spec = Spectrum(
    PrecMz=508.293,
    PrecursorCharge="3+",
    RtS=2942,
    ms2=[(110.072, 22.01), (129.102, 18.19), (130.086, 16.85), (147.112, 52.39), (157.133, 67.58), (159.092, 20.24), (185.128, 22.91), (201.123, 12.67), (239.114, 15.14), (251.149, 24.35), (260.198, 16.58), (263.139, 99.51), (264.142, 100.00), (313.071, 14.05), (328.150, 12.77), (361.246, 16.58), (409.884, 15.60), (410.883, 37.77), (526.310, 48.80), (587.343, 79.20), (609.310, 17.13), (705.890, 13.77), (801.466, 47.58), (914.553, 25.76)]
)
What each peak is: 110.072 (H immonium) | 129.102 (y1-H2O) | 130.086 (y1-NH3) | 147.112 (y1) | 157.133 (a2) | 159.092 (W immonium) | 185.128 (b2) | 239.114 (internal TH) | 251.149 (internal HI) | 260.198 (y2) | 328.150 (internal PET) | 361.246 (y3) | 526.310 (y9^2) | 587.343 (y5) | 609.310 (b5) | 801.466 (y7) | 914.553 (y8)
Plausible peptides:
- IAWTHITIPETLK - confident
PTMs: none
Elemental formula: C72H115N17O19
Bonds covered: 8 of 12
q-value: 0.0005

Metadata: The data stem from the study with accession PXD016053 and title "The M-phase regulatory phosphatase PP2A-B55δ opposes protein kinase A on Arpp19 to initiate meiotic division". This one is from Xenopus laevis. Protease used: trypsin. The instrument used was Q Exactive Plus.